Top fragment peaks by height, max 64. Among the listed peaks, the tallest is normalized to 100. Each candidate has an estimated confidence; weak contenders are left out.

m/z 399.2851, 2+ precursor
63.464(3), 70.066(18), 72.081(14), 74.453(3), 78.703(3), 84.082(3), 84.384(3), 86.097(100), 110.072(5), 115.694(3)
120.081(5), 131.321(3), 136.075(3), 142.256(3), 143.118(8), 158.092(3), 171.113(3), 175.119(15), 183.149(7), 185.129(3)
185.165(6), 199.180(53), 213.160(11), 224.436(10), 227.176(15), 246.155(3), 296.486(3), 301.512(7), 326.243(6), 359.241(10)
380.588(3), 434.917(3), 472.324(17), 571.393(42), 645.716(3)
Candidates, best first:
- LIVLLAR | 0.65
- LLVLLAR | 0.30
I/L variants: identical fragment masses.
Neutral mass: 796.556 Da
Fragment matches under the best match: 72.081 (imm. V) | 86.097 (imm. L/I) | 158.092 (y1-NH3) | 175.119 (y1) | 185.129 (int LA) | 185.165 (int IV-CO) | 199.180 (a2) | 213.160 (int IV) | 227.176 (b2) | 246.155 (y2) | 326.243 (b3) | 359.241 (y3) | 472.324 (y4) | 571.393 (y5)

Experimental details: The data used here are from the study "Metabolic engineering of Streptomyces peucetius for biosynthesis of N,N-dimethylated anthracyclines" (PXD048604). The origin of the sample is Streptomyces peucetius subsp. caesius. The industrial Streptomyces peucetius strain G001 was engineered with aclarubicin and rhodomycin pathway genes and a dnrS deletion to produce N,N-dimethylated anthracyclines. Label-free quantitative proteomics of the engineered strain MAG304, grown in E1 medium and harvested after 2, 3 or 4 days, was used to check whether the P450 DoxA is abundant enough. The protease here was trypsin. For these measurements the instrument was Q Exactive HF and fragmentation was done by HCD.